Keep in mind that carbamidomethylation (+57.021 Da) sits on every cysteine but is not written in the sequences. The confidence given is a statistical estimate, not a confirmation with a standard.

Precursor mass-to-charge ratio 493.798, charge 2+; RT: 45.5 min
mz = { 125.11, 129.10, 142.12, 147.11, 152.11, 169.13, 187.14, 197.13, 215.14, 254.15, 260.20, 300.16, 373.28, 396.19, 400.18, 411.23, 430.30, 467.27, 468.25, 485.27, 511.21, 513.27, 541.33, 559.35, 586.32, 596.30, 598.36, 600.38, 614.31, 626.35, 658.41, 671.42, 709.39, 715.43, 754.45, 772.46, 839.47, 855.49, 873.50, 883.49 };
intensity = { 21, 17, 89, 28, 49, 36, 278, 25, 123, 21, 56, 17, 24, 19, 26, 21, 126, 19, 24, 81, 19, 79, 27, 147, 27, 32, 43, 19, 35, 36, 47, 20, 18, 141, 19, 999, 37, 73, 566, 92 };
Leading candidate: LTGGVEGLLK
Conf.: 0.99
Modifications: none
Calculated mass: 985.5808 Da
Explained intensity: 80%
Backbone bonds with an ion: 9 of 9
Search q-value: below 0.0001
Fragment annotation: 147.11 (y1 +K), 260.20 (y2 +L), 373.28 (y3 +L), 430.30 (y4 +G), 559.35 (y5 +E), 658.41 (y6 +V), 715.43 (y7 +G), 772.46 (y8 +G), 873.50 (y9 +T), 215.14 (b2 +LT), 614.31 (b7), 129.10 (y1-18), 541.33 (y5-18), 754.45 (y8-18), 855.49 (y9-18), 197.13 (b2-18), 254.15 (b3-18), 596.30 (b7-18), 709.39 (b8-18), 187.14 (a2), 586.32 (a7), 300.16 (internal EGL)

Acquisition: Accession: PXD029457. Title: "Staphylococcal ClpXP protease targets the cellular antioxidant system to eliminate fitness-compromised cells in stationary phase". The biological material was derived from Staphylococcus aureus. Proteins were subjected to digestion with trypsin. Instrument for these spectra: Orbitrap Fusion Lumos.